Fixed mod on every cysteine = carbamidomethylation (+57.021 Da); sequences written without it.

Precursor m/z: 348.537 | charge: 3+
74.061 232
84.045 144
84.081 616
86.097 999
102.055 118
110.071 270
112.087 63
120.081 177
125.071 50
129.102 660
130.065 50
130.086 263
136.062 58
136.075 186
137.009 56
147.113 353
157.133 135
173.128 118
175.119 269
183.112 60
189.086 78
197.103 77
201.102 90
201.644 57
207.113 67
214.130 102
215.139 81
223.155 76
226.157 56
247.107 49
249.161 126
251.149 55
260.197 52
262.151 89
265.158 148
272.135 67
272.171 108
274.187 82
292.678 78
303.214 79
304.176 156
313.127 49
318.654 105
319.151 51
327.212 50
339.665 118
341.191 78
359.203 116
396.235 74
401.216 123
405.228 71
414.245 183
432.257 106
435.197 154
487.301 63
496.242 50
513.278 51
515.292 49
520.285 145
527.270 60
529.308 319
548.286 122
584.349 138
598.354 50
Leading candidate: GRISTPERK (99%)
PTMs: none
Theoretical neutral mass: 1042.5883 Da
Bonds covered: 7 of 8
Observed mass: 1042.589 Da
Order not fixed by the main ion series: G1-R2
Annotation: y1++ at 74.06, imm E-H2O at 84.05, imm K-NH3 at 84.08, imm L/I at 86.10, imm E at 102.06, imm R-NH3 at 112.09, y1-H2O at 129.10, y1-NH3 at 130.09, y1 at 147.11, b2-NH3 at 197.10, b2 at 214.13, y4++ at 265.16, y2 at 303.21, b3 at 327.21, b4-H2O at 396.24, b4 at 414.25, y3 at 432.26, a5 at 487.30, b5 at 515.29, y4 at 529.31

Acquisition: Species in the dataset: Macaca mulatta and Rattus norvegicus. Sample details: material: dorsolateral prefrontal cortex; time: 25.3 years of age; age group: aged; extract: heat-stable fraction, total lysate (unenriched). Enzyme: trypsin. Instrument | Q Exactive.